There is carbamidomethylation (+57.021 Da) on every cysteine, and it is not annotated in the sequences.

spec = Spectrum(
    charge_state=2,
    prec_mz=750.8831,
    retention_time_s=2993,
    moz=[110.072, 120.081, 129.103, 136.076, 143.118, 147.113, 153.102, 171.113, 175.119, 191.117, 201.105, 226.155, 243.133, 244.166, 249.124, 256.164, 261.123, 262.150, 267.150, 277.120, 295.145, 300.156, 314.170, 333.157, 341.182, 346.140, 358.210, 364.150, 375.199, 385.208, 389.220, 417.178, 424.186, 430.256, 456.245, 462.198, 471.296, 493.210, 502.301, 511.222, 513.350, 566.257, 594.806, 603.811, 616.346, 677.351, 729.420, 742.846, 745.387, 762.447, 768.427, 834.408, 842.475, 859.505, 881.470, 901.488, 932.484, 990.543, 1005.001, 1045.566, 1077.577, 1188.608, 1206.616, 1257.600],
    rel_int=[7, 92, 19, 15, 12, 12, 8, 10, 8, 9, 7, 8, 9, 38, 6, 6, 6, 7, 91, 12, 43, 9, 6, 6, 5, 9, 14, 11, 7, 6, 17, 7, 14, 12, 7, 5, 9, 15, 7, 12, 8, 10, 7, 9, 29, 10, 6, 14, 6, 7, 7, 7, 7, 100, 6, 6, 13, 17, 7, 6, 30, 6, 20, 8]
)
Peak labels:
- y7, 859.505
- imm. F, 120.081
- a2, 267.150
- b2, 295.145
- y2, 244.166
- y9, 1077.577
- int PYKLN, 616.346
- y10, 1206.616
- y1-H2O, 129.103
- y8, 990.543
- int PYK, 389.220
- b4-H2O, 493.210
- imm. Y, 136.076
- y3, 358.210
- b3, 424.186
- int FE, 277.120
- b4, 511.222
- y1, 147.113
- y7²⁺, 430.256
- int FES, 364.150
- y11²⁺, 677.351
- y10²⁺, 603.811
- y4, 471.296
- int FES-H2O, 346.140
- y2-H2O, 226.155
- b10, 1257.600
- int PYKL, 502.301
- y7-NH3, 842.475
- y10-H2O²⁺, 594.806
- y6, 762.447
- int PY, 261.123
- int FE-CO, 249.124
- y10-H2O, 1188.608
- y3-NH3, 341.182
Shortlist:
- FFESMPYKLNPK [almost certain, 99%]
Molecular formula: C72H105N15O18S; Theoretical neutral mass: 1499.7483 Da; Bond coverage: 10 of 11; From protein: Serine hydroxymethyltransferase, mitochondrial (SHMT2, P34897); Order not shown by the fragments: Y7-K8

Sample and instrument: Sample: Homo sapiens. Fragmentation type: HCD.